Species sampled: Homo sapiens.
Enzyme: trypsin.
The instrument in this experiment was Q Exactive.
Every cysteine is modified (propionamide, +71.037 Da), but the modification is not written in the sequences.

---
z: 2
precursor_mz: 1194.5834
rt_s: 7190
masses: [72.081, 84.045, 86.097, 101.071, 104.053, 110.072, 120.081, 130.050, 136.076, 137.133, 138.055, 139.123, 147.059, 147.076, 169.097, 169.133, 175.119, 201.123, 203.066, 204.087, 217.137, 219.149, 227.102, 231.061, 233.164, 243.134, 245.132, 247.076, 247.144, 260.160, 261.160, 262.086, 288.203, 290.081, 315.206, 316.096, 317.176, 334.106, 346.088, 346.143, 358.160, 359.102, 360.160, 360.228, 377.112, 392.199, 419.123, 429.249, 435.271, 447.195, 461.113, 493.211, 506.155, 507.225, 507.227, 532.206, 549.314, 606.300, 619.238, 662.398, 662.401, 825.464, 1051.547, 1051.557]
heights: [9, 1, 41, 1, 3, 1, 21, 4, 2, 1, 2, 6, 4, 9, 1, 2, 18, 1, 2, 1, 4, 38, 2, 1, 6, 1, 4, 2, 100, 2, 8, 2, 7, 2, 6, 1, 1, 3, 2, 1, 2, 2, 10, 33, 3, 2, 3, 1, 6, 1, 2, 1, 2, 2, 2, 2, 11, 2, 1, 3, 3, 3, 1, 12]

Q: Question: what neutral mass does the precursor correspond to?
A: 2387.152 Da, which is the difference m/z − 1.00728 multiplied by 2.

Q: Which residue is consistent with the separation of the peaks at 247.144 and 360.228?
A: The gap comes to 113.084. The residue that fits is leucine or isoleucine (L/I), residue mass 113.084.

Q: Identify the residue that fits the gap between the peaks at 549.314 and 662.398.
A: The step is 113.084; leucine or isoleucine (L/I) has residue mass 113.084 and matches it.

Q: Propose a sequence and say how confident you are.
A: VFIMDSCDELIPEYLNFIR, confident, 99%

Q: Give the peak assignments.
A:
247.144,b2
86.097,imm(L/I)
219.149,a2
360.228,b3
120.081,imm(F)
175.119,y1
1051.557,y8
549.314,y4
360.160,internal-IMD
72.081,imm(V)
261.160,internal-FI
288.203,y2
233.164,internal-FI-28
435.271,y3
217.137,internal-IM-28
245.132,internal-IM
662.398,y5
825.464,y6
419.123,internal-CDE
104.053,imm(M)
334.106,internal-MDS
377.112,internal-DSC
247.076,internal-MD
136.076,imm(Y)
358.160,internal-DEL
532.206,internal-CDEL
290.081,internal-CD
203.066,internal-DS
506.155,internal-SCDE
262.086,internal-SC
359.102,internal-DSC-18
507.227,internal-FIMD
392.199,internal-FIM
606.300,b5
227.102,internal-PE
84.045,imm(E-18)
243.134,internal-EL
316.096,internal-MDS-18

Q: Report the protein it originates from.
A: Heat shock protein HSP 90-beta (HSP90AB1, P08238), residues 360 to 378.